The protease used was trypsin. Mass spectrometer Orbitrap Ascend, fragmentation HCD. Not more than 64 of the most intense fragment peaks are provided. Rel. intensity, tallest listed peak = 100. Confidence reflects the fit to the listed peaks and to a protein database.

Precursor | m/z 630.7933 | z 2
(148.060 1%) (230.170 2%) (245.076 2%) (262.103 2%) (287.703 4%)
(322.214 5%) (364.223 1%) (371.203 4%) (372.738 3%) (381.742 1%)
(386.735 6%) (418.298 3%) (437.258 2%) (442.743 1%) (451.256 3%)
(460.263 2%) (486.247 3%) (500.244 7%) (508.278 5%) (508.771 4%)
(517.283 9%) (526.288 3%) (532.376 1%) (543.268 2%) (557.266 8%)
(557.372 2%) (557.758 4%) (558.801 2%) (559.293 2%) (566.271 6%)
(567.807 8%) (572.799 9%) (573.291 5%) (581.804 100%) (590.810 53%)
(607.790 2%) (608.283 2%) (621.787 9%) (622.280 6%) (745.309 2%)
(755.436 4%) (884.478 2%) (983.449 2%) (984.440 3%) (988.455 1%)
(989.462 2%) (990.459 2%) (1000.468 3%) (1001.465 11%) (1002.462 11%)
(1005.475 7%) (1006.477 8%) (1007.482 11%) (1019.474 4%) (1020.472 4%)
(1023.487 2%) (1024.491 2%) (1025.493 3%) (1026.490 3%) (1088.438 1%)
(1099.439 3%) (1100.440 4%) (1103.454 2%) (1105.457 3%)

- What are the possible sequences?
  (tmtpro)-LRS(ph)EENE - 98%

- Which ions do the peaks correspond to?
  581.804 precursor-H3PO4^2+ | 621.787 precursor-H2O^2+ | 557.266 b6^2+ | 500.244 b5^2+ | 386.735 b4-H3PO4^2+ | 622.280 precursor-NH3^2+ | 508.278 b6-H3PO4^2+ | 418.298 b1 | 451.256 b5-H3PO4^2+ | 557.372 b2-NH3 | 245.076 y2-NH3 | 262.103 y2 | 745.309 y6-H3PO4 | 148.060 y1

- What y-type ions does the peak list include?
  y1 and y2.

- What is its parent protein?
  Large ribosomal subunit protein eL32 (RPL32, P62910), residues 129 to 135.